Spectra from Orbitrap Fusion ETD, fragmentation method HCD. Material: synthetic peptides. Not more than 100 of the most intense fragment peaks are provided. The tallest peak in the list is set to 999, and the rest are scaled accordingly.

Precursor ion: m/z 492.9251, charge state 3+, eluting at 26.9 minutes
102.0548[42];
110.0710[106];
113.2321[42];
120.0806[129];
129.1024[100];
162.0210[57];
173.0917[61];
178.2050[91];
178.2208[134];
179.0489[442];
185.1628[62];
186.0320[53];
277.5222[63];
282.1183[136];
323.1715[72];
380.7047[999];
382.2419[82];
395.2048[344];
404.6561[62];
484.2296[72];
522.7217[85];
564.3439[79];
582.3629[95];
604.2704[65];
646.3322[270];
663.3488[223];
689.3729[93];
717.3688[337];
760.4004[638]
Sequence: SGHLPPGAPGKVSIC[Carbamidomethyl] (prob. 0.90)
Modified residues: carbamidomethylation on C15
Elemental formula: C64H105N19O19S
Share of listed intensity explained: 76%
Neutral mass: 1475.753 Da
Peptide ends: one end was not made by the enzyme
Matched peaks: y1 179.0489, y6 663.3488, y7 760.4004, y7++ 380.7047, b3 282.1183, b4 395.2048, b7 646.3322, b8 717.3688, y6-H2O++ 323.1715, a8 689.3729, internal PGKV 382.2419, internal PGKVSI 582.3629, H immonium 110.0710